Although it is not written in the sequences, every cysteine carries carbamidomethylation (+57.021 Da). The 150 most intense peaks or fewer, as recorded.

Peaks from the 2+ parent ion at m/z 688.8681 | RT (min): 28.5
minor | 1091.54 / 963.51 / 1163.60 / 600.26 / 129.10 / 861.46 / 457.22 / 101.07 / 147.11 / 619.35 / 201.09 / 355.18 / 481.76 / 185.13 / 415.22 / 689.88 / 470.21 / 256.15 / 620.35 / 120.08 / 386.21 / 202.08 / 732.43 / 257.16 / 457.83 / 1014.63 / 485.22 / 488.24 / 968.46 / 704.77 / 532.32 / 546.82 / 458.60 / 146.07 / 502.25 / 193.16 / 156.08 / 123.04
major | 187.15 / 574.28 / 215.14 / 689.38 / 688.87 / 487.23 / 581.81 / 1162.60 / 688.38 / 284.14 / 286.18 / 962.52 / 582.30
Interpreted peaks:
immonium Q: 101.07
y1-H2O: 129.10
y1: 147.11
LA internal: 185.13
a2: 187.15
AE internal: 201.09
b2: 215.14
y2-H2O: 257.16
b3: 286.18
y3-H2O: 386.21
b4: 415.22
y8²⁺: 481.76
y4: 532.32
y10²⁺: 581.81
y10²⁺+i: 582.30
y5: 619.35
y5+i: 620.35
precursor²⁺: 688.87
precursor²⁺+i: 689.38
precursor²⁺+2i: 689.88
y6: 732.43
y7: 861.46
y8: 962.52
y8+i: 963.51
y9: 1091.54
y10: 1162.60
y10+i: 1163.60
Putative peptide: TLAETEISKEQK
Assignment confidence: 99%
Alternative assignments: none found
Mods: none | Monoisotopic mass: 1375.7195 Da | Mass error: +1.6 ppm | Cleavages seen: 8 of 11 | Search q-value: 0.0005 | Cleavage: one end was not made by the enzyme | Residues whose order the peaks leave open: T1-L2, K9-Q11

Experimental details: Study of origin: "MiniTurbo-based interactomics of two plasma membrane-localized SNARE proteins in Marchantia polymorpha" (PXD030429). Sample: Marchantia polymorpha. Protease used: trypsin. Setup: Q Exactive, HCD.